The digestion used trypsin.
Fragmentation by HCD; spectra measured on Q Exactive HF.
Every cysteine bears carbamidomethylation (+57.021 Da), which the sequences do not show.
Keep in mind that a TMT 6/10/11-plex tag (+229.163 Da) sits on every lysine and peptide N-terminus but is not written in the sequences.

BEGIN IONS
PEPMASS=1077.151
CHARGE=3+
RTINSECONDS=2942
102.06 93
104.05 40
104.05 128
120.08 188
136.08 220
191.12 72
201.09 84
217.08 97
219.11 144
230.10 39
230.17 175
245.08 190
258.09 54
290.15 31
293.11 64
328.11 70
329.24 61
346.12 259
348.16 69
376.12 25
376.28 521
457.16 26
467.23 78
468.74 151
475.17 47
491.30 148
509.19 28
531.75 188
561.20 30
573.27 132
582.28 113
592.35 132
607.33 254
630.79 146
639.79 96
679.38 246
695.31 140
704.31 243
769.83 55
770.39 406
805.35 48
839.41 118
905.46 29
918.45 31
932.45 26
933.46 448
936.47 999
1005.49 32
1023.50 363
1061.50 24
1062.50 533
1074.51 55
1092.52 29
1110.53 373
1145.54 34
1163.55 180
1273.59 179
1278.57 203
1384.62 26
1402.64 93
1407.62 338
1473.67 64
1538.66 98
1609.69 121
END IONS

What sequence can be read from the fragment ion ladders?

For precursor m/z 1077.151 and charge 3+: neutral mass 3228.431 Da.

y series, read from the C-terminus, starting from water plus a proton (19.018):
y1 376.28: +357.26 = K(+229.16)
y2 491.30: +115.02 = D
y3 592.35: +101.05 = T
y4 679.38: +87.03 = S
y5 839.41: +160.03 = C(+57.02)
y6 936.47: +97.06 = P
y7 1023.50: +87.03 = S
y8 1110.53: +87.03 = S
y9 1273.59: +163.06 = Y
y10 1402.64: +129.05 = E
y11 1473.67: +71.03 = A
Delta mass, final y ion to intact peptide (MH+): 1755.77 = a gap of unknown composition

b ions read from the N-terminal end; the starting point is a proton (1.007):
b1 329.24: +328.23 = V with the terminal +229.16
b3 607.33: +278.09 = a gap (could be D + Y, or F + M, or M + M(+15.99), in either order)
b4 770.39: +163.06 = Y
b5 933.46: +163.07 = Y
b6 1062.50: +129.04 = E
b7 1163.55: +101.05 = T
b8 1278.57: +115.02 = D
b9 1407.62: +129.05 = E
b10 1538.66: +131.04 = M
b11 1609.69: +71.03 = A

From b 1609.69, y 1473.67 and the neutral mass: 147.09 = F

Result: V[278.09 Da]YYETDEMAFAEYSSPCSTDK, incomplete where a mass is shown.

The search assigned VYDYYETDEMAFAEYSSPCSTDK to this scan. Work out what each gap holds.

YD accounts for the 278.09 gap (calc. 278.090).
Whole peptide: calculated 3228.420 Da, measured 3228.431.

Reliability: 99%
Fragment matches: 936.47 = y6, 1062.50 = b6, 376.28 = y1, 933.46 = b5, 770.39 = b4, 1110.53 = y8, 1023.50 = y7, 1407.62 = b9, 346.12 = ETD internal, 607.33 = b3, 679.38 = y4, 136.08 = immonium Y, 1278.57 = b8, 245.08 = DE internal, 120.08 = immonium F, 1163.55 = b7, 1273.59 = y9, 230.17 = whole tag, 468.74 = y6^2, 491.30 = y2, 219.11 = AF internal, 592.35 = y3, 104.05 = immonium M, 1609.69 = b11, 839.41 = y5, 1538.66 = b10, 217.08 = TD internal, 102.06 = immonium E, 1402.64 = y10, 201.09 = AE internal, 191.12 = AF-28 internal, 328.11 = ETD-18 internal, 348.16 = FAE internal, 293.11 = YE internal, 1473.67 = y11, 329.24 = b1, 258.09 = PC internal, 475.17 = ETDE internal, 230.10 = PC-28 internal, 1145.54 = b7-18, 1005.49 = y7-18, 290.15 = AFA internal, 918.45 = y6-18, 561.20 = PCSTD internal, 905.46 = a5, 1092.52 = y8-18, 509.19 = YETD internal, 1384.62 = y10-18, 376.12 = DEM internal